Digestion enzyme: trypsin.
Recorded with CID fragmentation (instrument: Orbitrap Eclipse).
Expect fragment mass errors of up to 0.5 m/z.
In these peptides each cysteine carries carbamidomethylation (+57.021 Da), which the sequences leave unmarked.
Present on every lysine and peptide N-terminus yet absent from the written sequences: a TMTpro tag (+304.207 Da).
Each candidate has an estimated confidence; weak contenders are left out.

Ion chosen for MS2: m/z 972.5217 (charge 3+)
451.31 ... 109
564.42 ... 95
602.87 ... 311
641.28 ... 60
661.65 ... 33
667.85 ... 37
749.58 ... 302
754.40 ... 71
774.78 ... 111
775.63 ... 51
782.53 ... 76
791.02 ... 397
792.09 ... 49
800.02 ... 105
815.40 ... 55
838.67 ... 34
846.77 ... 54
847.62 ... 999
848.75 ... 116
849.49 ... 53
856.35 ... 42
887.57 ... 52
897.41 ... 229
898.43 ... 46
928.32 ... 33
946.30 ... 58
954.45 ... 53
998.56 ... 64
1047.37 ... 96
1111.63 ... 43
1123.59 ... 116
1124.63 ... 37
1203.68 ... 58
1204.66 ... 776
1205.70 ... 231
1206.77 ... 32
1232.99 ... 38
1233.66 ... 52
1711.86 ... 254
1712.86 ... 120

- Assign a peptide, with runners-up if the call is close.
  1. VVYDLDNPNYTIPEEGDILK (confidence 0.99)

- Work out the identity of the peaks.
  451.31 is y1 | 564.42 is y2 | 602.87 is y8(2+) | 667.85 is b9(2+) | 749.58 is b10(2+) | 782.53 is y11-H2O(2+) | 791.02 is b11-H2O(2+) | 800.02 is b11(2+) | 847.62 is b12-H2O(2+) | 849.49 is y5 | 856.35 is b12(2+) | 897.41 is y13(2+) | 1123.59 is b7 | 1124.63 is b7 iso1 | 1203.68 is b8-NH3 | 1204.66 is y8 | 1205.70 is y8 iso1 | 1232.99 is b19(2+) | 1711.86 is b12 | 1712.86 is b12 iso1

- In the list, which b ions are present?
  b7, b9, b10, b11, b12 and b19.